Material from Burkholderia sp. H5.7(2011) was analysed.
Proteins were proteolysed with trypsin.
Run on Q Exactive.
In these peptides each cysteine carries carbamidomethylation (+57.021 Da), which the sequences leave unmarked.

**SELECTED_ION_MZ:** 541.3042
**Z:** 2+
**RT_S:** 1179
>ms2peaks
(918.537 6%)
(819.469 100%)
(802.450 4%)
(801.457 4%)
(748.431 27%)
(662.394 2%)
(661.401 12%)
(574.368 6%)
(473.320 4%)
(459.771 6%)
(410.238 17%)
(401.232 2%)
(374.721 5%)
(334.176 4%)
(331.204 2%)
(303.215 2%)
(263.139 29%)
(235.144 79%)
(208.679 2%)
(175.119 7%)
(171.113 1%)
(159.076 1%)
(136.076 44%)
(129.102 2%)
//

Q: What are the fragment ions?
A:
- y8, 819.469
- a2, 235.144
- immonium Y, 136.076
- b2, 263.139
- y7, 748.431
- y8++, 410.238
- y6, 661.401
- y1, 175.119
- y9++, 459.771
- y5, 574.368
- y9, 918.537
- y7++, 374.721
- b3, 334.176
- y8-H2O, 801.457
- y4, 473.320
- y6++, 331.204
- y8-H2O++, 401.232
- y2, 303.215
- int. AS, 159.076
- int. VA, 171.113

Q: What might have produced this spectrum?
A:
1. YVASSTGIKR (near certain)

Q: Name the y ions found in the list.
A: y1, y2, y4, y5, y6, y7, y8 and y9.

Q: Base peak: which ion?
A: The identity of the m/z 819.469 peak is y8: the last 8 residues (ASSTGIKR), charge 1+.